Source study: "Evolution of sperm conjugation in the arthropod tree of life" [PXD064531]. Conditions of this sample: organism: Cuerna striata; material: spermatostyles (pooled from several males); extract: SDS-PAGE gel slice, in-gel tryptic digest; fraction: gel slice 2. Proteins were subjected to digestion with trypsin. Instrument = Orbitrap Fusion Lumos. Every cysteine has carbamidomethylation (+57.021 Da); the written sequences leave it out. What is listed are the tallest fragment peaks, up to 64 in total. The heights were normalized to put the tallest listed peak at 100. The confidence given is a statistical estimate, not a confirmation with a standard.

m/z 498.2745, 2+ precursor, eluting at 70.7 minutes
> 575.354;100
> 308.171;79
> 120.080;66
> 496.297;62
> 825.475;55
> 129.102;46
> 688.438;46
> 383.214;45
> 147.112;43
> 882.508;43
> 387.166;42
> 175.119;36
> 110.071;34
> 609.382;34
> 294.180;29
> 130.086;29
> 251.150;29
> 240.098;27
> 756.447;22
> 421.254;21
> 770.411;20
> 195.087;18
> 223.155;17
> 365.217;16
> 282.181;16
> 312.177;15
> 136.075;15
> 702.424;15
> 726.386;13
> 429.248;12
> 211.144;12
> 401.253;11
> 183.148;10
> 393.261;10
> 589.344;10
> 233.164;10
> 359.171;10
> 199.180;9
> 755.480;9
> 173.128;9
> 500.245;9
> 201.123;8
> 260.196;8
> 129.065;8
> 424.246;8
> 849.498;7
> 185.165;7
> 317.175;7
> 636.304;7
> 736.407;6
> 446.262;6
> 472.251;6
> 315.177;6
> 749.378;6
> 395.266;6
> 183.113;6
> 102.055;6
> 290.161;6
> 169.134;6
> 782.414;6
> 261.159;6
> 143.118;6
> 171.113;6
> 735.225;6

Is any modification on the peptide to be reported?
Yes. The peptide carries the following: cyclisation to pyroglutamate on the N-terminus.

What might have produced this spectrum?
1) [-17.0265]-QQFLLAHR (confidence 99%)

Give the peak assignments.
120.080: F immonium; 496.297: y4; 383.214: y3; 387.166: b3; 175.119: y1; 110.071: H immonium; 609.382: y5; 240.098: b2; 756.447: y6; 312.177: y2; 359.171: a3; 500.245: b4; 472.251: a4
Further peaks fit a co-eluting peptide: LGHLPLAFK [z=2] - 147.112: y1; 171.113: b2; 294.180: y2; 308.171: b3; 365.217: y3; 421.254: b4; 575.354: y5; 688.438: y6; 702.424: b7; 849.498: b8